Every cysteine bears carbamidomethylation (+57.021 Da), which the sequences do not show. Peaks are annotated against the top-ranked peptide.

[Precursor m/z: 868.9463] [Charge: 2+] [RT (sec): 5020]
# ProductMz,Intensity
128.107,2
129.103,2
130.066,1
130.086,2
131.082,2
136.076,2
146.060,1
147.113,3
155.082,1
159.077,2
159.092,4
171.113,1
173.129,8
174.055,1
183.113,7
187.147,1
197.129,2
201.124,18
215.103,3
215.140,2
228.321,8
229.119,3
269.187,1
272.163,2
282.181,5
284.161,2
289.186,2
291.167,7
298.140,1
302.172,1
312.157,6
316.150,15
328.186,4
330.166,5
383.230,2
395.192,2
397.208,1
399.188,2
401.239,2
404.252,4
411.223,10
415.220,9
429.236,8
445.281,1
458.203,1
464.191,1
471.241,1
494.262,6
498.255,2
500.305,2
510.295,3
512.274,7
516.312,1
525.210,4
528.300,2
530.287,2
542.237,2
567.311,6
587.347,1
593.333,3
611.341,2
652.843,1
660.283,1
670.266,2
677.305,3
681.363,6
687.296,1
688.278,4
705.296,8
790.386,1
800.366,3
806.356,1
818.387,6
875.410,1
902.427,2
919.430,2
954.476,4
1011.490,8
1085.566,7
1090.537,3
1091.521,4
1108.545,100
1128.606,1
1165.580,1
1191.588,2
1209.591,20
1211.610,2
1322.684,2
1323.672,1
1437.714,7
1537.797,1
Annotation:
- y1, 147.113
- y3, 291.167
- y4, 404.252
- y5, 567.311
- y6, 681.363
- y8, 954.476
- y9, 1011.490
- y10, 1108.545
- y11, 1209.591
- y12, 1322.684
- y13, 1437.714
- b2, 201.124
- b4, 415.220
- b5, 528.300
- y1-H2O, 129.103
- y1-NH3, 130.086
- y10-H2O, 1090.537
- y10-NH3, 1091.521
- y11-H2O, 1191.588
- y12-H2O 2+, 652.843
- b2-H2O, 183.113
- b3-H2O, 282.181
- b4-H2O, 397.208
- b5-H2O, 510.295
- b6-H2O, 611.341
- a2, 173.129
- PG internal, 155.082
- IG internal, 171.113
- LT-H2O internal, 197.129
- VD internal, 215.103
- LT internal, 215.140
- DL internal, 229.119
- TVD-H2O internal, 298.140
- DLT-H2O internal, 312.157
- TVD internal, 316.150
- VDL internal, 328.186
- DLT internal, 330.166
- TVDL internal, 429.236
- WNY internal, 464.191
- PGSWN internal, 542.237
- PGSWNY internal, 705.296
- immonium Y, 136.076
- immonium W, 159.092
Peptide call: VTVDLTPGSWNYIGSK [0.99]
Chemical formula: C79H121N19O25
Monoisotopic mass: 1735.8781 Da
Mass error: -0.0 ppm
Explained intensity: 72%
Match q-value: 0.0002
Protein match: Serralysin (NCTC10529_01671, A0AAX2J4U5)
Position in protein: 814-829
Stretches of unproven order: V1-T2, S9-W10, G14-S15

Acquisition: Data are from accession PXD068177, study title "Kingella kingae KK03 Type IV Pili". Sample from Kingella kingae PYKK081. Recorded for this sample: strain: KK03; genotype: wild type; material: purified type IV pili; medium: chocolate agar. Cleavage enzyme: trypsin. Acquisition instrument: Orbitrap Exploris 480.